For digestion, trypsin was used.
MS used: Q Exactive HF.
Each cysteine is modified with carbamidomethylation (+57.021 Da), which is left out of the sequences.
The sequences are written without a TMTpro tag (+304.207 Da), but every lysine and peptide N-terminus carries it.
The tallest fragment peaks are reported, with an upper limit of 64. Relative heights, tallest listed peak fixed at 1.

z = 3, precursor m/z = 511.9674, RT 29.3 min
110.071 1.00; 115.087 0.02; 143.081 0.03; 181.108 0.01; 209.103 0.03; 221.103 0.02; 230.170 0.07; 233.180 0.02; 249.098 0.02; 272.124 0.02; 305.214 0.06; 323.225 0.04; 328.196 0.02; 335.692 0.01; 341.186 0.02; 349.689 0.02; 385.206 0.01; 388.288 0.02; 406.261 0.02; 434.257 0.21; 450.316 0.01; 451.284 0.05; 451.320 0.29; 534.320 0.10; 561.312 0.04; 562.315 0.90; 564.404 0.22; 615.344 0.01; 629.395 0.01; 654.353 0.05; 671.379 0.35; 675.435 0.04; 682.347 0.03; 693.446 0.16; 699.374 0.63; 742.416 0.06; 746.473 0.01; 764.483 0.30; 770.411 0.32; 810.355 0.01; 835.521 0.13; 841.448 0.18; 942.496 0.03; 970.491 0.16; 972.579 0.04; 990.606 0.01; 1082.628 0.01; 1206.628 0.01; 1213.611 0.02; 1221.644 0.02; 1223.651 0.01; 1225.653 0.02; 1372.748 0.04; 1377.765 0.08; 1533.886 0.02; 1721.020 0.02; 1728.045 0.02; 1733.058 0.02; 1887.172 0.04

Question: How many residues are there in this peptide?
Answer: A total of 8 residues.

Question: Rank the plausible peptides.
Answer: EQHAAELK
ID confidence: 99%
Lower-ranked matches: none close

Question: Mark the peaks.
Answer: 110.071: immonium H, 115.087: AA-CO internal, 143.081: AA internal, 181.108: HA-CO internal, 209.103: HA internal, 272.124: AAE internal, 305.214: intact tag, 341.186: b3-H2O++, 385.206: AAEL internal, 406.261: a1+, 434.257: b1+, 451.320: y1+, 534.320: a2+, 562.315: b2+, 564.404: y2+, 671.379: a3+, 675.435: y3-H2O+, 682.347: b3-NH3+, 693.446: y3+, 699.374: b3+, 742.416: a4+, 746.473: y4-H2O+, 764.483: y4+, 770.411: b4+, 835.521: y5+, 841.448: b5+, 942.496: a6+, 970.491: b6+, 972.579: y6+, 1082.628: y7-H2O+, 1533.886: parent+

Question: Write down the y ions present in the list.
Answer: y1, y2, y3, y4, y5 and y6.

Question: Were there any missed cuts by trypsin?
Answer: There are none.

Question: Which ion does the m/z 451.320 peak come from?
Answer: m/z 451.320 is due to y1+, that is, the last residue (K), charge 1+.